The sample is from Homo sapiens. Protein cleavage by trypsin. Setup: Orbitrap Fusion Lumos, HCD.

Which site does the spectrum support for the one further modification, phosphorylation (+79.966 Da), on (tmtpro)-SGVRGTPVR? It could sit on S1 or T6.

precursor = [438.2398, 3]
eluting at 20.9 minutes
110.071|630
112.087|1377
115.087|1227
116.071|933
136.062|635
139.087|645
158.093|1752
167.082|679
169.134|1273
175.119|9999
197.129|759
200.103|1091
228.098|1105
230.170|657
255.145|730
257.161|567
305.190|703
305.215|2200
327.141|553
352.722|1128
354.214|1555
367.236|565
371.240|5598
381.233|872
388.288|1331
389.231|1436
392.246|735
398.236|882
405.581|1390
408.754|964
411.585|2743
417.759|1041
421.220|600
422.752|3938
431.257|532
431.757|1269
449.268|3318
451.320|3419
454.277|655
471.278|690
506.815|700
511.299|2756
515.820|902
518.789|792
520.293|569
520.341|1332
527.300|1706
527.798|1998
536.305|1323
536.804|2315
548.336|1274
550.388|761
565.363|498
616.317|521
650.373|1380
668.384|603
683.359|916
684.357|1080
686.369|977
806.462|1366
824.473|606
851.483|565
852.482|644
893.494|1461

T6 is the modified position, so the peptide reads (tmtpro)-SGVRGT(ph)PVR. Localization to T6 is in line with b4++ at 352.722, b2 at 449.268 and b3 at 548.336; localization to S1 is not.

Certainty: confident, 99%
Assigned peaks: R-NH3 immonium = 112.087, y1-NH3 = 158.093, int(PV-CO) = 169.134, y1 = 175.119, int(PV) = 197.129, y2-NH3 = 257.161, intact tag = 305.215, b4++ = 352.722, y3-NH3 = 354.214, y3 = 371.240, b5++ = 381.233, b1 = 392.246, precursor-H3PO4+++ = 405.581, b6-H3PO4++ = 422.752, b2-H2O = 431.257, b2 = 449.268, y4-H3PO4 = 454.277, b7-H3PO4++ = 471.278, y5-H3PO4 = 511.299, a3 = 520.341, b3 = 548.336